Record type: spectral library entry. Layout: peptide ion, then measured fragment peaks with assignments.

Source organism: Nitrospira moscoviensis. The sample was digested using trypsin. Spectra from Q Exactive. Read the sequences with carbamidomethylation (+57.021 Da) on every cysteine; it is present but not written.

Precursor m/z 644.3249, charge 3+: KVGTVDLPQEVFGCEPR
136.075 6
147.112 5
175.118 17 y_1
183.113 4 internal TV-H2O
183.148 5
201.123 9 internal TV
205.096 4 internal FG
212.138 5
219.148 4
226.117 36 internal PQ
240.134 6
243.107 4
247.081 5
255.143 19 y_2-NH3
258.108 5 internal QE
263.160 5
272.170 65 y_2
310.140 4
338.133 9
355.160 29 internal PQE
371.238 4
373.172 4 internal GTVD
376.122 8
383.168 4 y_6++
428.257 7
454.224 8 internal DLPQ
468.243 8 internal LPQE
485.307 6 b_5
486.255 6
489.208 6
508.285 6
525.313 52
534.290 5 b_10++
560.245 7
561.242 14 y_4
582.322 4 b_6-H2O
600.333 19 b_6
618.263 59 y_5
636.340 4
653.370 4
667.409 4
685.422 9 a_7
689.288 18
695.403 10 b_7-H2O
707.290 7
713.415 48 b_7
748.310 4 y_6-NH3
765.331 100 y_6
767.431 6
768.422 6
800.375 4
802.375 6
821.425 5
838.449 18
859.386 4
864.400 22 y_7
937.520 4
938.528 14 b_9
942.422 9
960.442 6
993.440 21 y_8
1067.571 16 b_10
1104.476 5 y_9-NH3
1166.641 4 b_11
Confidence in the match: high, 99%